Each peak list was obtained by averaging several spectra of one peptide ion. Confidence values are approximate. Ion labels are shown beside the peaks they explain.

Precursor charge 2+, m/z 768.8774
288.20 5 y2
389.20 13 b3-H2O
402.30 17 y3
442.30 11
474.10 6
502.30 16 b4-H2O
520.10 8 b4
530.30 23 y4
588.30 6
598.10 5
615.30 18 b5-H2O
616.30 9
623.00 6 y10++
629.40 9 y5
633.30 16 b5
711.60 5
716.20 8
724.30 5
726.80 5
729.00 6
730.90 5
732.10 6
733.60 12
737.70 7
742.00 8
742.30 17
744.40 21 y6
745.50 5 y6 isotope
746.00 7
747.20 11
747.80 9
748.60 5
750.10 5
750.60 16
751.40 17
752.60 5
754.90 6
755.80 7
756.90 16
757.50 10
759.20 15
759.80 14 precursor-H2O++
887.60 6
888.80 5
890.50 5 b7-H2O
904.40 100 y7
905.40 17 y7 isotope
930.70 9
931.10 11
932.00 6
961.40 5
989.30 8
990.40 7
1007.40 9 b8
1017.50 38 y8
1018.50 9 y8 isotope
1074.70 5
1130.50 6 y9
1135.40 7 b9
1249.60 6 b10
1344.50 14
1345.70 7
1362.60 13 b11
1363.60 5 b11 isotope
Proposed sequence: EYNLIC[Carbamidomethyl]DVQNIR
Reliability: 99%
Modifications: carbamidomethylation on C6
Chemical formula: C65H105N19O22S
Monoisotopic mass: 1535.7402 Da
Protein: Probable serine/threonine-protein kinase C70.05c (SPCC70.05c, O74526)

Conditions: Source species: Schizosaccharomyces pombe. Fragmented using CID. Fragments were measured at unit resolution, so match them within 0.5 m/z.